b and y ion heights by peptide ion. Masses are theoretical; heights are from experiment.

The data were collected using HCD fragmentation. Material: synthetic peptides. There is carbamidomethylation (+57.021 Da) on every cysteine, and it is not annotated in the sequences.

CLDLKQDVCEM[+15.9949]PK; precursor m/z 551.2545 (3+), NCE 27
{1022.43, 0.14} (y8)
{972.48, 0.04} (b8)
{894.37, 0.15} (y7)
{873.41, 0.12} (b7)
{779.34, 0.12} (y6)
{758.39, 0.02} (b6)
{746.36, 0.22} (y12++)
{689.82, 1.00} (y11++)
{680.27, 0.50} (y5)
{632.31, 0.28} (y10++)
{575.77, 0.20} (y9++)
{520.24, 0.11} (y4)
{511.72, 0.02} (y8++)
{502.23, 0.04} (b4)
{486.74, 0.04} (b8++)
{437.21, 0.16} (b7++)
{391.20, 0.03} (y3)
{389.15, 0.17} (b3)
{340.64, 0.06} (y5++)
{274.12, 0.17} (b2)
{244.17, 0.10} (y2)

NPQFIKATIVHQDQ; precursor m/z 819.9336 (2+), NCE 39
{1299.71, 0.07} (y11)
{1152.64, 0.08} (y10)
{1112.65, 0.03} (b10)
{1039.55, 0.17} (y9)
{1013.58, 0.02} (b9)
{911.46, 0.11} (y8)
{900.49, 0.06} (b8)
{840.42, 0.09} (y7)
{799.45, 0.05} (b7)
{762.91, 0.03} (y13++)
{739.37, 0.07} (y6)
{689.39, 0.02} (b12++)
{626.29, 0.24} (y5)
{625.36, 0.02} (b11++)
{600.31, 0.13} (b5)
{527.22, 1.00} (y4)
{520.28, 0.02} (y9++)
{487.23, 0.39} (b4)
{390.16, 0.23} (y3)
{340.16, 0.96} (b3)
{262.10, 0.15} (y2)
{212.10, 0.24} (b2)
{147.08, 0.35} (y1)

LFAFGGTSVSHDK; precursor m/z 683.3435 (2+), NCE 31
{1252.60, 0.04} (y12)
{1105.53, 0.63} (y11)
{1034.49, 0.55} (y10)
{887.42, 0.85} (y9)
{830.40, 0.23} (y8)
{773.38, 0.10} (y7)
{672.33, 0.14} (y6)
{626.80, 0.10} (y12++)
{585.30, 0.07} (y5)
{553.27, 0.16} (y11++)
{517.75, 0.21} (y10++)
{486.23, 0.32} (y4)
{479.27, 0.01} (b4)
{444.21, 0.07} (y9++)
{415.70, 0.01} (y8++)
{399.20, 0.17} (y3)
{332.20, 0.49} (b3)
{262.14, 0.07} (y2)
{261.16, 1.00} (b2)
{147.11, 0.03} (y1)

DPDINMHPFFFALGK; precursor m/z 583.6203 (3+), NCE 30
{1063.57, 0.10} (y9)
{926.51, 1.00} (y8)
{829.46, 0.17} (y7)
{768.89, 0.88} (y13++)
{711.37, 0.55} (y12++)
{686.28, 0.08} (b6)
{682.39, 0.24} (y6)
{654.83, 0.50} (y11++)
{597.81, 0.13} (y10++)
{555.24, 0.07} (b5)
{535.32, 0.13} (y5)
{532.29, 0.24} (y9++)
{463.76, 0.49} (y8++)
{441.20, 0.07} (b4)
{388.26, 0.12} (y4)
{328.11, 0.54} (b3)
{317.22, 0.18} (y3)
{213.09, 0.38} (b2)
{204.13, 0.34} (y2)
{147.11, 0.20} (y1)

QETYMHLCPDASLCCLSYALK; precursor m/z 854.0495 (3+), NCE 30
{1657.74, 0.03} (y14)
{1497.71, 0.10} (y13)
{1285.63, 0.09} (y11)
{1216.54, 0.03} (y20++)
{1214.59, 0.16} (y10)
{1152.02, 0.04} (y19++)
{1127.56, 0.14} (y9)
{1063.43, 0.06} (b8)
{1014.47, 0.47} (y8)
{954.44, 0.09} (y16++)
{903.40, 0.06} (b7)
{854.44, 1.00} (y7)
{829.37, 0.02} (y14++)
{749.36, 0.06} (y13++)
{694.41, 0.14} (y6)
{638.26, 0.03} (b10++)
{581.33, 0.18} (y5)
{564.28, 0.02} (y9++)
{507.74, 0.08} (y8++)
{494.30, 0.08} (y4)
{331.23, 0.11} (y3)
{260.20, 0.11} (y2)
{258.11, 0.07} (b2)
{147.11, 0.15} (y1)

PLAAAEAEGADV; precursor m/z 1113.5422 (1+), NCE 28
{996.46, 0.45} (b11)
{903.41, 0.04} (y10)
{881.44, 0.34} (b10)
{832.37, 0.04} (y9)
{810.40, 0.35} (b9)
{761.33, 0.07} (y8)
{753.38, 0.65} (b8)
{690.29, 0.07} (y7)
{624.34, 0.78} (b7)
{561.25, 0.09} (y6)
{553.30, 1.00} (b6)
{490.21, 0.08} (y5)
{424.26, 0.54} (b5)
{361.17, 0.03} (y4)
{353.22, 0.61} (b4)
{282.18, 0.45} (b3)
{233.11, 0.02} (y2)
{211.14, 0.15} (b2)

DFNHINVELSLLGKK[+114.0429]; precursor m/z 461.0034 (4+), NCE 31
{1169.56, 0.03} (b10)
{1082.53, 0.03} (b9)
{969.44, 0.22} (b8)
{872.56, 0.07} (y7)
{840.40, 0.28} (b7)
{759.47, 0.36} (y6)
{741.33, 0.53} (b6)
{732.93, 0.03} (y12++)
{672.44, 0.24} (y5)
{627.29, 0.23} (b5)
{585.28, 0.05} (b10++)
{559.36, 0.83} (y4)
{550.84, 0.01} (y9++)
{541.77, 0.03} (b9++)
{514.20, 0.23} (b4)
{485.22, 0.11} (b8++)
{446.27, 1.00} (y3)
{436.78, 0.03} (y7++)
{420.70, 0.08} (b7++)
{389.25, 0.57} (y2)
{380.24, 0.03} (y6++)
{371.17, 0.13} (b6++)
{336.72, 0.04} (y5++)
{280.18, 0.06} (y4++)
{263.10, 0.11} (b2)
{261.16, 0.29} (y1)
{195.13, 0.02} (y2++)
{187.12, 0.01} (y4+++)

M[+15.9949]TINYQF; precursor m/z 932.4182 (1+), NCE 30
{639.28, 0.44} (b5)
{476.22, 0.48} (b4)
{457.21, 0.11} (y3)
{362.17, 0.54} (b3)
{294.14, 0.29} (y2)
{249.09, 1.00} (b2)
{166.09, 0.06} (y1)

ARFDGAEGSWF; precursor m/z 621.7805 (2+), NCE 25
{1077.47, 0.38} (b10)
{891.40, 1.00} (b9)
{804.36, 0.25} (b8)
{747.34, 0.23} (b7)
{625.26, 0.02} (y5)
{618.30, 0.16} (b6)
{547.26, 0.02} (b5)
{539.24, 0.08} (b10++)
{496.22, 0.03} (y4)
{490.24, 0.07} (b4)
{446.20, 0.09} (b9++)
{439.20, 0.02} (y3)
{402.69, 0.04} (b8++)
{375.21, 0.01} (b3)
{374.17, 0.04} (b7++)
{352.17, 0.41} (y2)
{228.15, 0.02} (b2)
{166.09, 0.48} (y1)

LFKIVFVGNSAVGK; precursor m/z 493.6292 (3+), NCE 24
{1090.63, 0.01} (y11)
{977.54, 0.02} (y10)
{904.57, 0.01} (b8)
{878.47, 0.06} (y9)
{847.54, 0.05} (b7)
{748.48, 0.54} (b6)
{731.40, 0.24} (y8)
{683.40, 0.18} (y13++)
{632.34, 1.00} (y7)
{609.86, 0.13} (y12++)
{601.41, 0.18} (b5)
{575.31, 0.20} (y6)
{553.32, 0.02} (b10++)
{502.34, 0.04} (b4)
{461.27, 0.14} (y5)
{439.74, 0.04} (y9++)
{424.28, 0.02} (b7++)
{389.25, 0.01} (b3)
{374.74, 0.09} (b6++)
{374.24, 0.07} (y4)
{366.21, 0.08} (y8++)
{316.67, 0.01} (y7++)
{303.20, 0.07} (y3)
{288.16, 0.01} (y6++)
{261.16, 0.04} (b2)
{204.13, 0.09} (y2)
{147.11, 0.02} (y1)

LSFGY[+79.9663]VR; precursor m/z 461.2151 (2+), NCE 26
{808.34, 0.71} (y6)
{721.31, 1.00} (y5)
{574.24, 0.65} (y4)
{517.22, 0.07} (y3)
{404.67, 0.06} (y6++)
{361.16, 0.40} (y5++)
{274.19, 0.03} (y2)
{201.12, 0.29} (b2)
{175.12, 0.05} (y1)

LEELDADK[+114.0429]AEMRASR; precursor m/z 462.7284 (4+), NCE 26
{803.39, 0.04} (y13++)
{786.35, 0.02} (b7)
{738.86, 0.35} (y12++)
{682.32, 1.00} (y11++)
{624.81, 0.55} (y10++)
{600.29, 0.06} (b5)
{589.29, 0.42} (y9++)
{578.94, 0.13} (y14+++)
{535.93, 0.21} (y13+++)
{531.78, 0.32} (y8++)
{492.91, 0.19} (y12+++)
{485.26, 0.02} (b4)
{455.22, 0.11} (y11+++)
{416.88, 0.25} (y10+++)
{410.71, 0.50} (y7++)
{393.20, 0.06} (y9+++)
{375.19, 0.08} (y6++)
{372.18, 0.12} (b3)
{354.85, 0.06} (y8+++)
{310.67, 0.25} (y5++)
{243.13, 0.37} (b2)
{175.12, 0.03} (y1)

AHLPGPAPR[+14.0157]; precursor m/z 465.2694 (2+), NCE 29
{721.44, 0.19} (y7)
{608.35, 1.00} (y6)
{511.30, 0.04} (y5)
{454.28, 0.02} (y4)
{429.75, 0.01} (y8++)
{361.22, 0.02} (y7++)
{322.19, 0.46} (b3)
{304.68, 0.04} (y6++)
{209.10, 0.64} (b2)
{189.13, 0.02} (y1)

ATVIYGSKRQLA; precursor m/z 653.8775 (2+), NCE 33
{1134.66, 0.08} (y10)
{1035.59, 0.37} (y9)
{976.56, 0.01} (b9)
{922.51, 1.00} (y8)
{759.45, 0.73} (y7)
{702.43, 0.11} (y6)
{618.36, 0.14} (y11++)
{615.39, 0.06} (y5)
{609.35, 0.04} (b11++)
{567.84, 0.23} (y10++)
{552.81, 0.04} (b10++)
{518.30, 0.37} (y9++)
{487.30, 0.08} (y4)
{461.76, 0.35} (y8++)
{385.24, 0.20} (b4)
{380.23, 0.06} (y7++)
{272.16, 0.30} (b3)
{173.09, 0.18} (b2)